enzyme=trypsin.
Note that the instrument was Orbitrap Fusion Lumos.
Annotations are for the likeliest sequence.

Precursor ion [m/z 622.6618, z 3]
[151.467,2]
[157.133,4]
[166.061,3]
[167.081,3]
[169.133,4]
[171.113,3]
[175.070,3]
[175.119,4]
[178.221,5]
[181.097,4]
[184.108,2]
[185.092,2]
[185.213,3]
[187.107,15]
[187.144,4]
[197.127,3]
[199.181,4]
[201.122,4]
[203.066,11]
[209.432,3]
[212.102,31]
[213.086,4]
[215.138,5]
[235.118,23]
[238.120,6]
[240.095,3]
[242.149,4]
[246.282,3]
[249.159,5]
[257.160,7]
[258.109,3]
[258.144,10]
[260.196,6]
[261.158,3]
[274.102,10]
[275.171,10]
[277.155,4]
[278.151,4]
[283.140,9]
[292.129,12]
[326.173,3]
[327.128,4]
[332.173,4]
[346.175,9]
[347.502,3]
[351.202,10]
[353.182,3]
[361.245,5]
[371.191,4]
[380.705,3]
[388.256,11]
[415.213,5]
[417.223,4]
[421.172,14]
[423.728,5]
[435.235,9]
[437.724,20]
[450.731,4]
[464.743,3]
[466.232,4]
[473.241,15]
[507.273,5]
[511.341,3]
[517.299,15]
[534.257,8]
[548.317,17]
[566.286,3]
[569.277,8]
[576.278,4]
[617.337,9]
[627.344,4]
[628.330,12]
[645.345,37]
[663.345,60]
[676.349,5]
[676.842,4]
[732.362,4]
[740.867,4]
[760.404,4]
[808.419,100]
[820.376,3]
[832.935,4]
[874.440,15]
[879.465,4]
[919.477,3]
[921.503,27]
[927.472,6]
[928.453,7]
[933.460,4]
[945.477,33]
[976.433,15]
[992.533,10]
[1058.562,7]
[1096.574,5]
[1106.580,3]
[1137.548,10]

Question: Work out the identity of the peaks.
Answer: y2 +QK at 275.171, y3 +L at 388.256, y4 +E at 517.299, y6 +YQ at 808.419, y7 +I at 921.503, y8 +A at 992.533, y9 +N at 1106.580, b2 +PH at 235.118, b4 +SL at 435.235, b5 +L at 548.317, b6 +D at 663.345, b6^2 at 332.173, b7 +P at 760.404, b7^2 at 380.705, b8 +N at 874.440, b8^2 at 437.724, b9 +A at 945.477, b9^2 at 473.241, b10 +I at 1058.562, y2-H2O at 257.160, y2-NH3 at 258.144, y5-H2O at 627.344, y5-NH3 at 628.330, b4-H2O at 417.223, b9-H2O at 927.472, b9-NH3 at 928.453, int(PN-CO) at 184.108, int(DP-CO) at 185.092, int(SL) at 201.122, int(PN) at 212.102, int(DP) at 213.086, int(LQ) at 242.149, int(IY-CO) at 249.159, int(QE) at 258.109, int(IY) at 277.155, int(PNA) at 283.140, int(YQ) at 292.129, int(LDP) at 326.173, int(DPN) at 327.128, int(QEL-H2O) at 353.182, int(QEL) at 371.191, int(YQE) at 421.172, int(IYQE) at 534.257

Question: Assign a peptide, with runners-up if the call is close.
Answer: PHSLLDPNAIYQELQK - 0.99

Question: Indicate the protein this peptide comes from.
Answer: Long-chain fatty acid transport protein 1 (SLC27A1, Q6PCB7), residues 559 to 574.

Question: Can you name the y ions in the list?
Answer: y2, y3, y4, y6, y7, y8 and y9.

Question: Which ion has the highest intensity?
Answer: Assignment for m/z 808.419: y6, i.e. the last 6 residues (YQELQK), charge 1+.